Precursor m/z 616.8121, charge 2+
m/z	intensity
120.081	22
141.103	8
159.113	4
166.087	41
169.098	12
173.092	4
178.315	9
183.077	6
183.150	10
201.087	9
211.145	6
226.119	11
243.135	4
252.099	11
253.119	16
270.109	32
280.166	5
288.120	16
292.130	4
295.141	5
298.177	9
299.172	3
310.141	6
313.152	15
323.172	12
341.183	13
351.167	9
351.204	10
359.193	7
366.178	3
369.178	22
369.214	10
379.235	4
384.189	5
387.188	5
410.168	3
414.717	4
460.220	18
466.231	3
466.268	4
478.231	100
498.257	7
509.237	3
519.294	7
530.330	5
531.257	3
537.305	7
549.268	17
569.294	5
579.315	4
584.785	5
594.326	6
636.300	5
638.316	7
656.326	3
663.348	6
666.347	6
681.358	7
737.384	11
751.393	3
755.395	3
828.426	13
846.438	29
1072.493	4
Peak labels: 166.09 is y1 +F | 253.12 is y2 +S | 310.14 is y3 +G | 478.23 is y5 +PA | 549.27 is y6 +A | 636.30 is y7 +S | 846.44 is y9 +PI | 201.09 is b2 +EA | 288.12 is b3 +S | 387.19 is b4 +V | 755.40 is b8 | 292.13 is y3-H2O | 460.22 is y5-H2O | 531.26 is y6-H2O | 828.43 is y9-H2O | 183.08 is b2-H2O | 270.11 is b3-H2O | 369.18 is b4-H2O | 466.23 is b5-H2O | 579.32 is b6-H2O | 666.35 is b7-H2O | 737.38 is b8-H2O | 173.09 is a2 | 359.19 is a4 | 141.10 is internal-AP-CO | 169.10 is internal-AP | 183.15 is internal-PI-CO | 211.15 is internal-PI | 226.12 is internal-PAG | 280.17 is internal-PIS-H2O | 298.18 is internal-PIS | 313.15 is internal-PAGS | 369.21 is internal-PISA | 466.27 is internal-PISAP | 537.31 is internal-PISAPA | 120.08 is imm F
Suggested sequence: EASVPISAPAGSF
Est. probability: 0.99
PTMs: none
Elemental formula: C55H85N13O19
Calculated mass: 1231.6085 Da
Precursor mass error: +1.0 ppm
Backbone bonds with an ion: 9 of 12
From protein: Cadherin-16 (CDH16, O75309)
Organism: Homo sapiens
Measured neutral mass: 1231.610 Da
Order not fixed by the main ion series: E1-A2, P5-I6, P9-A10

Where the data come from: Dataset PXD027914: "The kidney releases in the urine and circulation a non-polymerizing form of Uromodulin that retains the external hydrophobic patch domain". The sample under study is from Homo sapiens. Sample details: method: Orbitrap Fusion Lumos, chymotrypsin digest, EThcD. The peptides come from proteins digested with chymotrypsin. Fragmentation was done with HCD.